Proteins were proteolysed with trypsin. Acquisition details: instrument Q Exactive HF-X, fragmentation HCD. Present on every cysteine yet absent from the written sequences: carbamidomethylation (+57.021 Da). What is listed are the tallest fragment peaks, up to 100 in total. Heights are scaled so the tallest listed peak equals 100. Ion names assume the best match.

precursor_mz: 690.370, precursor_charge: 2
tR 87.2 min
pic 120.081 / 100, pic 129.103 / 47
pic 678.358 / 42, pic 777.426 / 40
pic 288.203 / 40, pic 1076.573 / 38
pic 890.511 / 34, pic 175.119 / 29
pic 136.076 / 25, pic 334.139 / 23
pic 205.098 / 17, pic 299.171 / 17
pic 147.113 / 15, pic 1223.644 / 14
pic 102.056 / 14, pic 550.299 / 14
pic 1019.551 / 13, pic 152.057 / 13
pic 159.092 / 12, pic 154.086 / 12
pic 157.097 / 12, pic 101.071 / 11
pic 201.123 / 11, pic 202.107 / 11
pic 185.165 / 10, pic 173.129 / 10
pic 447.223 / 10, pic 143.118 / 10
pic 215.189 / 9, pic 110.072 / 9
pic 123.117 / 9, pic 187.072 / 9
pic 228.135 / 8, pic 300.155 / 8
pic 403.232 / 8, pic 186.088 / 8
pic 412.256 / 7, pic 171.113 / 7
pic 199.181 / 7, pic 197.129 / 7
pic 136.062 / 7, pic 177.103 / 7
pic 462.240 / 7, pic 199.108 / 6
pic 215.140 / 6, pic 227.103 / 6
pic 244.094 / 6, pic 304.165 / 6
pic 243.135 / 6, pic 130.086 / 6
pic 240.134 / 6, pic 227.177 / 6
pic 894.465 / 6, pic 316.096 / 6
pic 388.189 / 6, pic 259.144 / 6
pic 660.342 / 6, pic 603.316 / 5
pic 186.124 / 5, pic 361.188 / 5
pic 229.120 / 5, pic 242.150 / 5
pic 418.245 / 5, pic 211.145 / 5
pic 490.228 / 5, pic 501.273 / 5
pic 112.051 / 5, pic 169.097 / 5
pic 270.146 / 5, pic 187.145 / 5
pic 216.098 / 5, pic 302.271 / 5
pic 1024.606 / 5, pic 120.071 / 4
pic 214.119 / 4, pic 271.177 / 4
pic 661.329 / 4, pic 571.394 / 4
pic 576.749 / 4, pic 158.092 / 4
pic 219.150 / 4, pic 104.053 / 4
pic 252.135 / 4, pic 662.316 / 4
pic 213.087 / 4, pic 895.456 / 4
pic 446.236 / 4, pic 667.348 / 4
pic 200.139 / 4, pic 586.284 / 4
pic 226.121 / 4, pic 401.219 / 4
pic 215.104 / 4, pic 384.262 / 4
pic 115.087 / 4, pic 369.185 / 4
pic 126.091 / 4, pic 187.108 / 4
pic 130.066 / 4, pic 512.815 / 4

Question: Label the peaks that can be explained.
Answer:
ion	m/z
imm. Q	101.071
imm. E	102.056
imm. F	120.081
a2	129.103
b2	157.097
y1-NH3	158.092
y1	175.119
int(FG-CO)	177.103
int(GE)	187.072
int(VQ-CO)	200.139
int(DL-CO)	201.123
int(FG)	205.098
int(EL-CO)	215.140
int(VQ)	228.135
int(DL)	229.120
int(EL)	243.135
y2-NH3	271.177
y2	288.203
int(GEL)	300.155
b3	304.165
int(FGE)	334.139
b4	361.188
y3	403.232
int(FGEL)	447.223
b5	490.228
y8-H2O 2+	501.273
y4	550.299
b6	603.316
y5-H2O	660.342
y5-NH3	661.329
y5	678.358
y6	777.426
y7	890.511
y8	1019.551
y9	1076.573
y10	1223.644

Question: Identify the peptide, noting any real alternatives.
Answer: GVFGELVQFDLR
Confidence: 99%

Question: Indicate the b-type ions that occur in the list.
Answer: b2, b3, b4, b5 and b6.